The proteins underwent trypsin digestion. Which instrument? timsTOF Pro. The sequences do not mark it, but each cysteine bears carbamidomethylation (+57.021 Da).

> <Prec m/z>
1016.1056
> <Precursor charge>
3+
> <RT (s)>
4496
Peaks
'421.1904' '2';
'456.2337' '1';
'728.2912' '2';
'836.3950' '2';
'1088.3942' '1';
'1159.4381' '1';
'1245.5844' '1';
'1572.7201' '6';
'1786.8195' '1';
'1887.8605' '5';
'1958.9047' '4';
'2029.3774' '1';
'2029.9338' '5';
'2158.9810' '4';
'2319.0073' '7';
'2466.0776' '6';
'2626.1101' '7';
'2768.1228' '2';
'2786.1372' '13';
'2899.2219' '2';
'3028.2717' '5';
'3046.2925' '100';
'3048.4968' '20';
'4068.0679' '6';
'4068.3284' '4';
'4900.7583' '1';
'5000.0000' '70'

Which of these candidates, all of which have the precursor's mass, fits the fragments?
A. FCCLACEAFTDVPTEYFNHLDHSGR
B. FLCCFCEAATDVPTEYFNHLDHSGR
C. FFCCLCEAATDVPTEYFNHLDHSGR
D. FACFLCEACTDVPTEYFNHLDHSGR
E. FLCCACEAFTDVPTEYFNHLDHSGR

The answer is B. Matched fragment ions of the b and y series: 9 for A, 18 for B, 14 for C, 8 for D and 12 for E.

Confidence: firm, 99%
Peak identities:
456.23,y4
1245.58,y10
1572.72,y13 +PTE
836.40,y14^2 +V
1786.82,y15 +D
1887.86,y16 +T
1958.90,y17 +A
2029.93,y18 +A
2158.98,y19 +E
2319.01,y20 +C
2466.08,y21 +F
2626.11,y22 +C
2786.14,y23 +C
2899.22,y24 +L
421.19,b3 +FLC
728.29,b5 +CF
1088.39,b8 +CEA
1159.44,b9 +A
2768.12,y23-H2O
3046.29,parent